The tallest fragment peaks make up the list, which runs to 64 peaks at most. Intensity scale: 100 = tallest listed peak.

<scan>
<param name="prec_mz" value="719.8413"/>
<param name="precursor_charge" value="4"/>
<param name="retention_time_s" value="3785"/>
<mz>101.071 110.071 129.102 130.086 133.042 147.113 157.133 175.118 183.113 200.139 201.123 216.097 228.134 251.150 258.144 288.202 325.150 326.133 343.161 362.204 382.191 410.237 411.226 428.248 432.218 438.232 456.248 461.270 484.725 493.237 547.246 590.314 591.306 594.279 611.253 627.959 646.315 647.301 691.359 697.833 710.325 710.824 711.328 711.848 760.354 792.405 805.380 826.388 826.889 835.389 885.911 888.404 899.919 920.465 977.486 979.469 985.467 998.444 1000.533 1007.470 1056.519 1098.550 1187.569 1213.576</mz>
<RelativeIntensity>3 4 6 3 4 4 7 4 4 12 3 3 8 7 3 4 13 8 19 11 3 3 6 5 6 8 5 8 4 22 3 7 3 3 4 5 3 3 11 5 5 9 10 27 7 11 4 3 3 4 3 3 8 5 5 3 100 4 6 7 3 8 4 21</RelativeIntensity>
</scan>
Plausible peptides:
  ALC[+57.0215]HEVHTFRPFSSETGGATTEVSQK [probable]
Molecular formula: C123H190N36O42S
Mass error: -6.9 ppm
Share of listed intensity explained: 26%
Cleavages seen: 13 of 25
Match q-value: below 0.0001
Source protein: Uncharacterized protein (DPMN_105051, A0A9D4H8V6)
Residues: 26-51
Order taken from the database: A1-E5, H7-S14, S24-Q25
What each peak is: 101.071 -> imm(Q); 110.071 -> imm(H); 129.102 -> y1-H2O; 130.086 -> y1-NH3; 133.042 -> imm(C(cam)); 147.113 -> y1; 157.133 -> a2; 216.097 -> TGG internal; 258.144 -> y2-NH3; 362.204 -> y3; 461.270 -> y4; 590.314 -> y5; 611.253 -> b5; 691.359 -> y6; 710.325 -> b6; 792.405 -> y7; 826.388 -> b14-H2O 2+; 826.889 -> b14-NH3 2+; 835.389 -> b14 2+; 899.919 -> b15 2+; 920.465 -> y9; 977.486 -> y10; 998.444 -> b18-H2O 2+; 1007.470 -> b18 2+

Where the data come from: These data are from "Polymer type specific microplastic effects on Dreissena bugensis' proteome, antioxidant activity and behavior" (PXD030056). Sample: Dreissena rostriformis bugensis. The peptides result from digestion with trypsin. The measurements were made on Q Exactive HF-X.